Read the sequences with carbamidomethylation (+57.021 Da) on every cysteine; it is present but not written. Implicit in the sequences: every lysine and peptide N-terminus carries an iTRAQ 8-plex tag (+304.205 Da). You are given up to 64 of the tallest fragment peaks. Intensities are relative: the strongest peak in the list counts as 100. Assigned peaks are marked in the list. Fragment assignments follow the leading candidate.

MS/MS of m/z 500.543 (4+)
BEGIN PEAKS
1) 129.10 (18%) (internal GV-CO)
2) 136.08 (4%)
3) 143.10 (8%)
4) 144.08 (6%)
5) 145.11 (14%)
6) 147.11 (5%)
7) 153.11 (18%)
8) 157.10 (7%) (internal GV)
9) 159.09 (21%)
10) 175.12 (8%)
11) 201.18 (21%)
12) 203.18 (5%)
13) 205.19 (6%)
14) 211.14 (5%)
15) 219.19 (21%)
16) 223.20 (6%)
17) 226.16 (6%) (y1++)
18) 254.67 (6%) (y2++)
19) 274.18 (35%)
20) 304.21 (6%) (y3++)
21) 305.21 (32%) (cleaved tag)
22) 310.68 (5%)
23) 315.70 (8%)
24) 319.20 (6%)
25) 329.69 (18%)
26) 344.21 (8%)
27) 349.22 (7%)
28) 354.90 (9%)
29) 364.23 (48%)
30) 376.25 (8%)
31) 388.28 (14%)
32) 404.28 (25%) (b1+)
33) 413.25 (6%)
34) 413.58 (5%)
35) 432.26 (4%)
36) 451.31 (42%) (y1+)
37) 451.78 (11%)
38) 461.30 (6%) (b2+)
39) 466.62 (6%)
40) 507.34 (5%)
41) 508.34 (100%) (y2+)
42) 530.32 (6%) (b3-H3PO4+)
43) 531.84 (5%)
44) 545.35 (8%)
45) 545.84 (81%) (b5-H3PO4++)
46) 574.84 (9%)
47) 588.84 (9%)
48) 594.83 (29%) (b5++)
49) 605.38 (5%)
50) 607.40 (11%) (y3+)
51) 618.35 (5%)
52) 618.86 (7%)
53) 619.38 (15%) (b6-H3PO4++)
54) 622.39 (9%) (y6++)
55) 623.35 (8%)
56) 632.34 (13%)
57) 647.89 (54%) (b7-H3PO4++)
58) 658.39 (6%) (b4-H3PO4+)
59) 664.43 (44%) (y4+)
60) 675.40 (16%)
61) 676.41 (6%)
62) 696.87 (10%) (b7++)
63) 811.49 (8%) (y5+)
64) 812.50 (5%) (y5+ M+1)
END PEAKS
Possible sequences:
* VGS[Phospho]QKFGVGK | 99%
Calculated mass: 1998.1431 Da; Matched intensity: 54%; Cleavages seen: 8 of 9; Residues whose order the peaks leave open: S3-Q4

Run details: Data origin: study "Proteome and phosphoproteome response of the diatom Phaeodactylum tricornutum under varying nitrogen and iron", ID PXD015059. Taxonomy: Phaeodactylum tricornutum. Recorded for this sample: material: cells; fraction: fraction 1. The instrument in this experiment was LTQ Orbitrap Velos.